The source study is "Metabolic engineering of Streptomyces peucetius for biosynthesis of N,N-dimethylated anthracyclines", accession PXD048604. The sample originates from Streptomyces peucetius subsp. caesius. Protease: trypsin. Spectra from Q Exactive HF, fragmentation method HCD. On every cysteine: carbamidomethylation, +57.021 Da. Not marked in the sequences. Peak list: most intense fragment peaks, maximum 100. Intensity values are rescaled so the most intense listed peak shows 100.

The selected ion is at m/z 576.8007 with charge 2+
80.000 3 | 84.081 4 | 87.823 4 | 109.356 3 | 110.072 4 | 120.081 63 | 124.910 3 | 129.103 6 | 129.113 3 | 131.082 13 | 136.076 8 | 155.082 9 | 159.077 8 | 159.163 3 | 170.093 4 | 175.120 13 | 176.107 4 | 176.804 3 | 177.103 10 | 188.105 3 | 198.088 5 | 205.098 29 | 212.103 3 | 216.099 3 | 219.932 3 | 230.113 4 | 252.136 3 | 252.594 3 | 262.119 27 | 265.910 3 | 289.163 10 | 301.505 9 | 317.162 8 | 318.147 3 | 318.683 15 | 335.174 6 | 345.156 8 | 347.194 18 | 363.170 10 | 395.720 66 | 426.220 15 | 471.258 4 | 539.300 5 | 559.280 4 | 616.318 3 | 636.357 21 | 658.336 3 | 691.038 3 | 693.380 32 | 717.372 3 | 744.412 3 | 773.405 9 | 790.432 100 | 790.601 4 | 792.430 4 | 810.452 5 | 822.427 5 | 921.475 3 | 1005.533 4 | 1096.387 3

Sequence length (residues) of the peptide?
Its length is 11 residues.

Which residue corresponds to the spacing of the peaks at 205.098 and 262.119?
The gap amounts to 57.021; the matching residue is glycine (G) at residue mass 57.021.

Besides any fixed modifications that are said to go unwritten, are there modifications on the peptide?
None.

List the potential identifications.
FGGTPGPLHNR
P(correct): 0.99
Other possibilities: none

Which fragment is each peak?
175.120 (y1+), 289.163 (y2+), 426.220 (y3+), 539.300 (y4+), 636.357 (y5+), 318.683 (y5++), 693.380 (y6+), 347.194 (y6++), 790.432 (y7+), 395.720 (y7++), 1005.533 (y10+), 205.098 (b2+), 262.119 (b3+), 363.170 (b4+), 773.405 (y7-NH3+), 345.156 (b4-H2O+), 177.103 (a2+), 335.174 (a4+), 131.082 (int(GT-CO)), 155.082 (int(PG)), 159.077 (int(GT)), 198.088 (int(GGT-H2O)), 216.099 (int(GGT)), 252.136 (int(PGP)), 616.318 (int(PGPLHN)), 110.072 (imm(H)), 120.081 (imm(F)), 129.113 (imm(R))

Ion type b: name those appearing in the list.
b2, b3 and b4.

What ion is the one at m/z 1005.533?
m/z 1005.533 corresponds to y10+, i.e. the last 10 residues (GGTPGPLHNR), charge 1+.

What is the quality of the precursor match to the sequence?
The calculated value is m/z 576.7991, and the resulting error is +2.8 ppm.

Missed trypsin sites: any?
Missed cleavages: none.